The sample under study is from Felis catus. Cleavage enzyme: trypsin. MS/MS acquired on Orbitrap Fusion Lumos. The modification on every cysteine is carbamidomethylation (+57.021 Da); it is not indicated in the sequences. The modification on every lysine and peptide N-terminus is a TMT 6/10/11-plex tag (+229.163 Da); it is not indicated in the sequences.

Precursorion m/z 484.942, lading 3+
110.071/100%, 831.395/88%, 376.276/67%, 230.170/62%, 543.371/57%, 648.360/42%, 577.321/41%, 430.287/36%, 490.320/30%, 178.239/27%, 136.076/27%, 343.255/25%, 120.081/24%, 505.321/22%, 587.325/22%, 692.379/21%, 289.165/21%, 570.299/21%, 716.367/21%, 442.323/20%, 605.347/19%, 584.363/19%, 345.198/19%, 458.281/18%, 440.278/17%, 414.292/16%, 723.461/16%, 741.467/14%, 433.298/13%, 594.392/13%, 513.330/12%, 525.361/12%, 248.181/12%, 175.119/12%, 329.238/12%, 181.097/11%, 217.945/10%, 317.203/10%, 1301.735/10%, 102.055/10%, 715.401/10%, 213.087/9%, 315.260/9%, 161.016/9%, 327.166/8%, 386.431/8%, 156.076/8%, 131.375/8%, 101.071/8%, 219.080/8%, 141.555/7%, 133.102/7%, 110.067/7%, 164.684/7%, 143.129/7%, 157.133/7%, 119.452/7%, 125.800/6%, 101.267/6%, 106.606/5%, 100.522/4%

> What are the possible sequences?
SIM(ox)ALSDGGK 99%

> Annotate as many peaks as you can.
230.170: cleaved tag
317.203: b1
376.276: y1
430.287: b2
433.298: y2
490.320: y3
577.321: b3
584.363: b4-CH4SO
605.347: y4
648.360: b4
692.379: y5

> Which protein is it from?
Calbindin (CALB1, A0ABI7YP69), residues 247 to 256.

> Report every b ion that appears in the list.
b1, b2, b3 and b4.

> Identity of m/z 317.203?
The m/z 317.203 peak is b1, meaning the first residue (S), charge 1+.

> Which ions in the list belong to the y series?
y1, y2, y3, y4 and y5.